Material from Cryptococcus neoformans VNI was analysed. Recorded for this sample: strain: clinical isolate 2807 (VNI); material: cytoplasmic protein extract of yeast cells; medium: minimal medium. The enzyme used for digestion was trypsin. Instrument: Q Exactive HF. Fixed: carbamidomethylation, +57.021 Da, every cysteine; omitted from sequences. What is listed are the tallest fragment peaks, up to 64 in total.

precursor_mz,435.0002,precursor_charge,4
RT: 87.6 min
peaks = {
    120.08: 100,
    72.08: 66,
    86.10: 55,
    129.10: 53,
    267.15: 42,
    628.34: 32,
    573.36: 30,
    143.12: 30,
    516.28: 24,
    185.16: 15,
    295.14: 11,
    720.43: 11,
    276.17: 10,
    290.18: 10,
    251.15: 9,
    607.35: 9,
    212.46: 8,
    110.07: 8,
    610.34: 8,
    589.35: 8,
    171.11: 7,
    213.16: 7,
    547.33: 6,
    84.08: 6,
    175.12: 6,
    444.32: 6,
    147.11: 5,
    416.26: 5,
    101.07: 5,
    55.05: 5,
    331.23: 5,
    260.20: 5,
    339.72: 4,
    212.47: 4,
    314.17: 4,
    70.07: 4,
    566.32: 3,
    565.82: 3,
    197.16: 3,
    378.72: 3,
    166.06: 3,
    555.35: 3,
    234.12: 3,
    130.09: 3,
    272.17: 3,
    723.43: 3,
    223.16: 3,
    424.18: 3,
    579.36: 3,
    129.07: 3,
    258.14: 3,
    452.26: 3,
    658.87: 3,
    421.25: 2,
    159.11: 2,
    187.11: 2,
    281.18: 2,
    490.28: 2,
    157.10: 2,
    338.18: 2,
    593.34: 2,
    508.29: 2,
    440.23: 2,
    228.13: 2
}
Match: GLLHSVVGAFKPDQLR (near certain)
Modified residues: none
Formula: C79H129N23O21
Bond coverage: 10 of 15
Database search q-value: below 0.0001
Organism: Cryptococcus neoformans
Observed mass: 1735.972 Da
Residues the ladder does not order: G1-L2, L3-H4, G8-A9, P12-D13, Q14-L15
Labelled peaks: y_1 at 175.12, y_3 at 416.26, y_5 at 628.34, y_6^2 at 378.72, y_7^2 at 452.26, y_9^2 at 516.28, y_10^2 at 565.82, y_12^2 at 658.87, b_2 at 171.11, b_4 at 421.25, b_5 at 508.29, b_6 at 607.35, b_5-18 at 490.28, b_6-18 at 589.35, a_2 at 143.12, a_6 at 579.36, internal GA at 129.07, internal VG-28 at 129.10, internal VG at 157.10, internal SV-28 at 159.11, internal SV at 187.11, internal LH-28 at 223.16, internal VGA at 228.13, internal LH at 251.15, internal FK at 276.17, internal LHS at 338.18, imm P at 70.07, imm V at 72.08, imm K-17 at 84.08, imm L/I at 86.10, imm Q at 101.07, imm H at 110.07, imm F at 120.08, y_10^2 iso1 at 566.32